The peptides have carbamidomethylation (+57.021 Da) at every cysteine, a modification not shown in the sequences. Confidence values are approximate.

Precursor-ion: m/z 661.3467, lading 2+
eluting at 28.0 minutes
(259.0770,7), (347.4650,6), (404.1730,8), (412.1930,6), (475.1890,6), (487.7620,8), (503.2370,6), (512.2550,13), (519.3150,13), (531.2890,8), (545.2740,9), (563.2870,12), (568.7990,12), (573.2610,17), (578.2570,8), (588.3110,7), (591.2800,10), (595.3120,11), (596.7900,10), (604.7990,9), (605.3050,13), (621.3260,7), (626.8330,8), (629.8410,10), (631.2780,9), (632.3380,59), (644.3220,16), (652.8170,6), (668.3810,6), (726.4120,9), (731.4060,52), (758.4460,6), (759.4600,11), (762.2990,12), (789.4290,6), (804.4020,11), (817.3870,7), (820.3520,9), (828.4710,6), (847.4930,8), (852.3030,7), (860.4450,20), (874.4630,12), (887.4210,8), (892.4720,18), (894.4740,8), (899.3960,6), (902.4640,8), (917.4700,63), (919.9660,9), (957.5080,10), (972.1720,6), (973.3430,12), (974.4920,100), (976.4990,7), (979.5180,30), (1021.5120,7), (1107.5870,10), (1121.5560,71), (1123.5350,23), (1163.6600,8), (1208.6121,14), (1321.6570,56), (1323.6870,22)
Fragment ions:
531.2890,y4
632.3380,y5 +T
731.4060,y6 +V
860.4450,y7 +E
917.4700,y8 +G
974.4920,y9 +G
1121.5560,y10 +F
604.7990,y11^2 +S
591.2800,b6
563.2870,a6
Likeliest peptide: LSFGGEVTENLR
Probability: 99%
Close rivals: none
Formula: C57H92N16O20
Monoisotopic mass: 1320.6674 Da
Error: +8.7 ppm
Backbone bonds with an ion: 8 of 11

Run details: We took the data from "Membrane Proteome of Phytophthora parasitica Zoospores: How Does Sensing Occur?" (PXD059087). Source species: Phytophthora nicotianae. The sample: material: zoospore cell body membrane fraction; time: zoospore stage; medium: V8 liquid medium, then 2% water agar for 7 days, zoospores released in water; extract: membrane-enriched (Mem-PER), SDS-PAGE gel band in-gel tryptic digest. The digestion used trypsin. Mass spectrometer: timsTOF Pro.